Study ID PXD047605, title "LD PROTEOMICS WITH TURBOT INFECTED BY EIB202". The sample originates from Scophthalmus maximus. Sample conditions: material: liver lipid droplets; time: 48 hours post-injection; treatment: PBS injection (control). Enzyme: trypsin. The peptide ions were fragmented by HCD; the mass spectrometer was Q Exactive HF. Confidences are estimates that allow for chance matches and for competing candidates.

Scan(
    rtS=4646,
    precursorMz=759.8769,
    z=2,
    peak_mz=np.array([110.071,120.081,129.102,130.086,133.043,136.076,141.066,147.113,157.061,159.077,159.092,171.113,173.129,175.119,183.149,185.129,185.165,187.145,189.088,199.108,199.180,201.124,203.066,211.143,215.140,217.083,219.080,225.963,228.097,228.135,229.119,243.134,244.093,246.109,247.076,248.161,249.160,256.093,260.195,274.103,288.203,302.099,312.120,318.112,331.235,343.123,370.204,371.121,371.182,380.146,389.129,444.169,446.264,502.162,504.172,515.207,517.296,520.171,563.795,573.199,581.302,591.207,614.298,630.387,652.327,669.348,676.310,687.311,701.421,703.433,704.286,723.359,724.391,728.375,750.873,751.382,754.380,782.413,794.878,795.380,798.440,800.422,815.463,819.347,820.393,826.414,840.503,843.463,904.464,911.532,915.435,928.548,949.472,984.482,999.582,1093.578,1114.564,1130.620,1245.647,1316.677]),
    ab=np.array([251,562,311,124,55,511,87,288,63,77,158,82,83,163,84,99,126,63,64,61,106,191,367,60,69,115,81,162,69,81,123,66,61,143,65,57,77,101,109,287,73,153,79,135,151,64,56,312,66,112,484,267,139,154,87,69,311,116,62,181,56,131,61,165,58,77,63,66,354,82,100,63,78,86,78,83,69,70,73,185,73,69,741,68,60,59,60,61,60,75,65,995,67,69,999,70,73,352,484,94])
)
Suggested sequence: SN[Deamidated]ADMALNALADALK
Estimated probability: 0.95
Modifications: deamidation on N2
Formula: C63H107N17O24S
Precursor mass error: -0.2 ppm
Matched intensity: 57%
Bond coverage: 13 of 14
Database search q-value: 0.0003
Precursor neutral mass: 1517.739 Da
Fragment annotation: y1-H2O at 129.102 | y1-NH3 at 130.086 | y1 at 147.113 | int(AL) at 185.129 | b2 at 203.066 | int(DM-CO) at 219.080 | int(LN) at 228.135 | a3 at 246.109 | int(DM) at 247.076 | b3-H2O at 256.093 | y2 at 260.195 | b3 at 274.103 | int(N[Deamidated]AD) at 302.099 | int(ADM) at 318.112 | y3 at 331.235 | b4-H2O at 371.121 | b4 at 389.129 | y4 at 446.264 | b5-H2O at 502.162 | y5 at 517.296 | b5 at 520.171 | b6-H2O at 573.199 | b6 at 591.207 | y6 at 630.387 | y7 at 701.421 | b7 at 704.286 | precursor-H2O²⁺ at 750.873 | y8-NH3 at 798.440 | y8 at 815.463 | y9-NH3 at 911.532 | y9 at 928.548 | y10 at 999.582 | y11 at 1130.620 | y12 at 1245.647 | y13 at 1316.677